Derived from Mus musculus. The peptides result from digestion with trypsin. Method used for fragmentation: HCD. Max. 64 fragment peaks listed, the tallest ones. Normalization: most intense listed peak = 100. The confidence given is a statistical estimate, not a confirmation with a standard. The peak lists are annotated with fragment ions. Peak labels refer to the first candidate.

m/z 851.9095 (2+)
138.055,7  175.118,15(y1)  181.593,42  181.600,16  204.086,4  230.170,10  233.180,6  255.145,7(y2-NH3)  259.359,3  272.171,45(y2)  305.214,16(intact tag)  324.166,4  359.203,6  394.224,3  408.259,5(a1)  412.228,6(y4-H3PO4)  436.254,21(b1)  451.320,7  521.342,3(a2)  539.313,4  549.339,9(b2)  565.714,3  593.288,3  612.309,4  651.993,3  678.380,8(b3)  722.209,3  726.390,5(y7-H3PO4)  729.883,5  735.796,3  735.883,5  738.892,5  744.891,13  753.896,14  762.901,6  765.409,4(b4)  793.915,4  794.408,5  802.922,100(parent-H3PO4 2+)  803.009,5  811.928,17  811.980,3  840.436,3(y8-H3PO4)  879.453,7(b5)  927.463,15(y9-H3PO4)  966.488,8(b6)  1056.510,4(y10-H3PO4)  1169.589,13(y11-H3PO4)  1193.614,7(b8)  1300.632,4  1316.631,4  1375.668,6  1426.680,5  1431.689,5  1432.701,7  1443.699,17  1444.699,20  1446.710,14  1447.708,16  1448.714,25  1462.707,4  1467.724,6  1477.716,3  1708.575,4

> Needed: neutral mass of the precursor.
1701.804 Da = 2 × (m/z − 1.00728).

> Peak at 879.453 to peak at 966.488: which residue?
For a gap of 87.035, the match is serine (S), with residue mass 87.032.

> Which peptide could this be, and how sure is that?
[TMTpro]-MIESNSLNAS[Phospho]PR - 99%

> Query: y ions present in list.
y1 and y2.

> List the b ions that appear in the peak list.
b1, b2, b3, b4, b5, b6 and b8.